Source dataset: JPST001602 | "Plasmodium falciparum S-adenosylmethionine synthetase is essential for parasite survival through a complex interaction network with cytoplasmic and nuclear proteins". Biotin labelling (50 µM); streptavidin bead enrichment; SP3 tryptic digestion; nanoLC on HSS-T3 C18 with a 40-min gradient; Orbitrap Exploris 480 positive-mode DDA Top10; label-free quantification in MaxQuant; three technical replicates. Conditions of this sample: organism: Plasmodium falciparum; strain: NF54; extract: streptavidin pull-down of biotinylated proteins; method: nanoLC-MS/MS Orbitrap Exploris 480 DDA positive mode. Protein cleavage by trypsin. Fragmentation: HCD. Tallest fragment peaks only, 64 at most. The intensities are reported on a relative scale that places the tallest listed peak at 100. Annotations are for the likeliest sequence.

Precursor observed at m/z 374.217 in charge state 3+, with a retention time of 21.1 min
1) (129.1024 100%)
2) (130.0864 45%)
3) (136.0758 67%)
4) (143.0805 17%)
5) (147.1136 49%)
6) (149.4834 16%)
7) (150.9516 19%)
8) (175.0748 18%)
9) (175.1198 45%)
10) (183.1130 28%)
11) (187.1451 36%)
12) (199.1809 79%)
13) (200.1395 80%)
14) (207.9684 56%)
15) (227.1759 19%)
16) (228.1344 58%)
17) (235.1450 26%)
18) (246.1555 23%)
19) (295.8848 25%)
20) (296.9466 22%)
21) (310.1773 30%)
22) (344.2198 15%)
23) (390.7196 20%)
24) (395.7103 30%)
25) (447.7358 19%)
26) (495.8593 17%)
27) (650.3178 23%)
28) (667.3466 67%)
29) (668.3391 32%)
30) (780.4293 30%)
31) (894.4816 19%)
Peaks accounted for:
147.1136,y(1)
310.1773,y(2)
667.3466,y(5)
780.4293,y(6)
390.7196,y(6)²⁺
894.4816,y(7)
447.7358,y(7)²⁺
227.1759,b(2)
129.1024,y(1)-H2O
130.0864,y(1)-NH3
650.3178,y(5)-NH3
199.1809,a(2)
200.1395,internal IN-CO
228.1344,internal IN
136.0758,immonium Y
Leading candidate: LINLNDKYK (probable) / IINIKNYDK (outside chance)
Modified residues: none; Molecular formula: C51H85N13O15; Cleavages seen: 5 of 8; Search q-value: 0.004; Order not shown by the fragments: N5-K7